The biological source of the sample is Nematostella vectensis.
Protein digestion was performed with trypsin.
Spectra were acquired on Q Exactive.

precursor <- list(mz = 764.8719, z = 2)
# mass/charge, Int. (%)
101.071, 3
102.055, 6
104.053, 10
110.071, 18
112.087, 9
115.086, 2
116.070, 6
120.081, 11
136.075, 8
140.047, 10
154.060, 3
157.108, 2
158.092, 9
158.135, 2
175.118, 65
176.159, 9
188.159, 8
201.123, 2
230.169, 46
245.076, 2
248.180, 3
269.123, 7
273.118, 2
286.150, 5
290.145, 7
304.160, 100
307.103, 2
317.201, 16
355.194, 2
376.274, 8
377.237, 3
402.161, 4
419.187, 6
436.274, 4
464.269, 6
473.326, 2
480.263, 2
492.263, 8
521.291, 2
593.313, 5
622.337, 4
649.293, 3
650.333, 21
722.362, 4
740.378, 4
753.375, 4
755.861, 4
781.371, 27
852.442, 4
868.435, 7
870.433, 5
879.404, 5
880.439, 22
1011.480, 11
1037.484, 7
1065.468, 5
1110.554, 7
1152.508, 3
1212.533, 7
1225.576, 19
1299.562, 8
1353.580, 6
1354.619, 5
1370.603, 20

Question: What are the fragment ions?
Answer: 175.118 [y1 +R], 304.160 [y2 +E], 419.187 [y3 +D], 649.293 [y5 +MV], 879.404 [y7 +MV], 1065.468 [y9 +GE], 1212.533 [y10 +F], 317.201 [b1 +(+229.16)-S], 464.269 [b2 +F], 521.291 [b3 +G], 650.333 [b4 +E], 781.371 [b5 +M], 880.439 [b6 +V], 1011.480 [b7 +M], 1110.554 [b8 +V], 1225.576 [b9 +D], 1354.619 [b10 +E], 157.108 [y1-H2O], 158.092 [y1-NH3], 286.150 [y2-H2O], 402.161 [y3-NH3], 436.274 [a2], 622.337 [a4], 753.375 [a5], 852.442 [a6], 755.861 [precursor-H2O(2+)], 245.076 [internal DE], 102.055 [immonium E], 104.053 [immonium M], 112.087 [immonium R-NH3], 120.081 [immonium F], 230.169 [cleaved tag]

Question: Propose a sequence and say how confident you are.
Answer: (+229.16)-SFGEMVMVDER (prob. 0.99)

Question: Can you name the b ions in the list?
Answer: b1, b2, b3, b4, b5, b6, b7, b8, b9 and b10.